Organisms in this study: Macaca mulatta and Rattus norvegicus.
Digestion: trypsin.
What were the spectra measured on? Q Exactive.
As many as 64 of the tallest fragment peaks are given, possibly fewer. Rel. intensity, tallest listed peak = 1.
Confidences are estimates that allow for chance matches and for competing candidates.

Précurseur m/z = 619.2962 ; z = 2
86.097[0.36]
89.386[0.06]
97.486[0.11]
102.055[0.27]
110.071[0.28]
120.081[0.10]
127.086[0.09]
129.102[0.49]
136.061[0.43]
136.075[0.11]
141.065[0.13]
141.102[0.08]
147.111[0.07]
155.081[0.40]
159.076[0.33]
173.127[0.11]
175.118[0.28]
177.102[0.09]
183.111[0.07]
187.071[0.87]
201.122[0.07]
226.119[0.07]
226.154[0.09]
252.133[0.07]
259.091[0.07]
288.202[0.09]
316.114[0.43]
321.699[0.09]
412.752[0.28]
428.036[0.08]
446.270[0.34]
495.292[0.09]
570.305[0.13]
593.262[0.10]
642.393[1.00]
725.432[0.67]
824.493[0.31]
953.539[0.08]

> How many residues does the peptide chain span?
11 amino acid residues.

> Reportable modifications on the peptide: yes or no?
Yes. Mods: phosphorylation on T5.

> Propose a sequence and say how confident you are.
  GEEVT(+79.97)PVSAIR (almost certain)

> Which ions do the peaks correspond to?
y1 = 175.118, y2 = 288.202, y4 = 446.270, y6 = 642.393, y6++ = 321.699, b2 = 187.071, b3 = 316.114, y7-H3PO4 = 725.432, y8-H3PO4 = 824.493, y8-H3PO4++ = 412.752, y9-H3PO4 = 953.539, a2 = 159.076, parent-H3PO4++ = 570.305, internal EE = 259.091, L/I immonium = 86.097, E immonium = 102.055

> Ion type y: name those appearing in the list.
y1, y2, y4 and y6.

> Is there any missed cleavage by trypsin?
None.

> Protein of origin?
Erythrocyte membrane protein band 4.1 like 3 (EPB41L3, A0A5F7ZP96, Macaca mulatta), residues 651 to 661 (other genes whose proteins hold it: 1).

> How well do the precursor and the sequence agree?
The calculated m/z equals 619.2948; accordingly, the error equals +2.2 ppm.